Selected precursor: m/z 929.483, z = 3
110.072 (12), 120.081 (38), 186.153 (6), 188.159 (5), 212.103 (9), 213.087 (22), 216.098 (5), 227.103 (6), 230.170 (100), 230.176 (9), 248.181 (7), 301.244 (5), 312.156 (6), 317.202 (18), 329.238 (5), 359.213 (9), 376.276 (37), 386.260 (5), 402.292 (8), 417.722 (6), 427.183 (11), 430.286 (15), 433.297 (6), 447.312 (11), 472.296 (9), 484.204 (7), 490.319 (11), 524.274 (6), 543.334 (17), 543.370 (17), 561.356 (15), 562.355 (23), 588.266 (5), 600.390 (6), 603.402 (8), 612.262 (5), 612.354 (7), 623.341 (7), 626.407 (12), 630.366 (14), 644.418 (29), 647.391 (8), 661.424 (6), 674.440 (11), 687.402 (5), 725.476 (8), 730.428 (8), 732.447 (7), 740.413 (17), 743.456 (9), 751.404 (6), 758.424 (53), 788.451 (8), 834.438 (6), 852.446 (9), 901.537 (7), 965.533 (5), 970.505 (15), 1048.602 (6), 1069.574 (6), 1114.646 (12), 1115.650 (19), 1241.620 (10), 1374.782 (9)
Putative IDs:
1) (+229.16)-FM(+15.99)VQTIFAPPNTSDMEAVWK(+229.16) (highly likely)
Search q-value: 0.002 | Protein match: Vesicle-associated membrane protein-associated protein A (VAPA, Q9P0L0) | Species: Homo sapiens | Observed mass: 2785.427 Da | Order not shown by the fragments: F1-M2, F7-A17
Peak labels: y1 (376.276) | y2 (562.355) | y3 (661.424) | b2 (524.274) | b3 (623.341) | b4 (751.404) | b5 (852.446) | b6 (965.533) | b4-CH4SO (687.402) | b5-CH4SO (788.451) | b5-H2O (834.438) | b6-CH4SO (901.537) | b7-CH4SO (1048.602) | F immonium (120.081) | intact tag (230.170)

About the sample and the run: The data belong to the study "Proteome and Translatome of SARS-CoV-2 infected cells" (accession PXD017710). The sample originates from Homo sapiens. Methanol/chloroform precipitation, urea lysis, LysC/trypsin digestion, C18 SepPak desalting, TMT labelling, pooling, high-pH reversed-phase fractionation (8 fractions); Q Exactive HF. Conditions of this sample: run type: fraction series; material: cells; fraction: 8. Digestion protease: trypsin. Setup: Q Exactive HF, HCD.